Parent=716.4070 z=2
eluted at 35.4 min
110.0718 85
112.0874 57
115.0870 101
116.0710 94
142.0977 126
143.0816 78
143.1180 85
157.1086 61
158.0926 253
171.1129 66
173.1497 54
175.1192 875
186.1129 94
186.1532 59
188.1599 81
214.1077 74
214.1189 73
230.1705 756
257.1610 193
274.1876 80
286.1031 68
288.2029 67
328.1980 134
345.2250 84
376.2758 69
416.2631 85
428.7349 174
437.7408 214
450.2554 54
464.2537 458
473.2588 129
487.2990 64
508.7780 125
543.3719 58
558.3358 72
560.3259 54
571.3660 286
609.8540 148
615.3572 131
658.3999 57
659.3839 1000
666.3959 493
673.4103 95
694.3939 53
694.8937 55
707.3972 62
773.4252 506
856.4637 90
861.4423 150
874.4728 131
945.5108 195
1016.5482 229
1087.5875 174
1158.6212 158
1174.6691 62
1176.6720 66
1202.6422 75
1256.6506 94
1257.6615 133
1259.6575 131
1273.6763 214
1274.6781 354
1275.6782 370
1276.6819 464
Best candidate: (tmt)-LK(succ)SDTAAAAVR, 90%
Modified residues: a TMT 6/10/11-plex tag on the N-terminus and succinylation on K2
Formula: C58[13C]4H107N16[15N]O21
Precursor mass error: +4.4 ppm
Matched intensity: 65%
Bonds covered: 9 of 10
Organism: Mus musculus
Order not fixed by the main ion series: L1-K2
What each peak is: 112.0874: immonium R-NH3, 115.0870: AA-CO internal, 143.0816: AA internal, 143.1180: AV-CO internal, 157.1086: y1-H2O, 158.0926: y1-NH3, 171.1129: AV internal, 175.1192: y1, 214.1189: AAA internal, 230.1705: tag ion, 257.1610: y2-NH3, 274.1876: y2, 328.1980: y3-NH3, 345.2250: y3, 416.2631: y4, 428.7349: b5-H2O++, 437.7408: b5++, 464.2537: b6-H2O++, 473.2588: b6++, 487.2990: y5, 508.7780: b7++, 543.3719: a2, 558.3358: y6, 571.3660: b2, 658.3999: b3, 659.3839: y7, 707.3972: precursor-H2O++, 773.4252: b4, 856.4637: b5-H2O, 861.4423: y9, 874.4728: b5, 945.5108: b6, 1016.5482: b7, 1087.5875: b8, 1158.6212: b9

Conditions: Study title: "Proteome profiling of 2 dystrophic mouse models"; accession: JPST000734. Organism: Mus musculus. Sample details: strain: C57BL/6 background; material: tibialis anterior muscle; health: mixed: healthy and Duchenne muscular dystrophy models; time: 16 weeks of age; multiplexed genotypes: wild type, mdx, mdx52 (3 mice each); fraction: IEF fraction 36. Enzyme used for proteolysis: trypsin. Mass spectrometer Q Exactive, fragmentation HCD.